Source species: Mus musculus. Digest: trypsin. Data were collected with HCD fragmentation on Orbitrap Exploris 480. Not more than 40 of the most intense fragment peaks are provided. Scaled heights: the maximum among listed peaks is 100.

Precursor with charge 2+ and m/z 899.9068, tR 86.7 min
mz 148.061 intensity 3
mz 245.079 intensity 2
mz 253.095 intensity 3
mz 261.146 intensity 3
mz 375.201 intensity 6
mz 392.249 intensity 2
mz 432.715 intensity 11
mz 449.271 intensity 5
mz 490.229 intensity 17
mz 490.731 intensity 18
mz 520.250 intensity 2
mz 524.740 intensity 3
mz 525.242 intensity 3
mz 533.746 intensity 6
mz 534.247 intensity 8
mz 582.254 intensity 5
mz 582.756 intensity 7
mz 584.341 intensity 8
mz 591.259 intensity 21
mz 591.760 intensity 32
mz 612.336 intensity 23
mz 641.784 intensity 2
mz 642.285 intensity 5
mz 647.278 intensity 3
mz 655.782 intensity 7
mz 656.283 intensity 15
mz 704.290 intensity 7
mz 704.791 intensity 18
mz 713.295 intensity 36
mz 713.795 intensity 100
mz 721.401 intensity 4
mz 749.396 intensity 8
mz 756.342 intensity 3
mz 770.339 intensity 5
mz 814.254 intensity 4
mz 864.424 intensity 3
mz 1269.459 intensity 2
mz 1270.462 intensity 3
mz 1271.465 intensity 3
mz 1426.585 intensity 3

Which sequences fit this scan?
  (tmtpro)-SGYHDDSDEDLLE (confident, 99%)

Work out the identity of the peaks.
148.06 = y1; 261.15 = y2; 392.25 = b1; 449.27 = b2; 490.23 = b6^2; 490.73 = b6^2 iso1; 524.74 = b7-H2O^2; 525.24 = b7-H2O^2 iso1; 533.75 = b7^2; 534.25 = b7^2 iso1; 582.25 = b8-H2O^2; 582.76 = b8-H2O^2 iso1; 584.34 = a3; 591.26 = b8^2; 612.34 = b3; 655.78 = b9^2; 704.29 = y12^2; 713.30 = b10^2; 721.40 = a4; 749.40 = b4; 864.42 = b5

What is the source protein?
Sortilin (Sort1, Q6PHU5), residues 813 to 825.

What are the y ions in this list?
y1, y2 and y12.

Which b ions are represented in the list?
b1, b2, b3, b4, b5, b6, b7, b8, b9 and b10.

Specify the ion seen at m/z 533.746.
m/z 533.746 is due to b7^2, that is, the first 7 residues (SGYHDDS), charge 2+.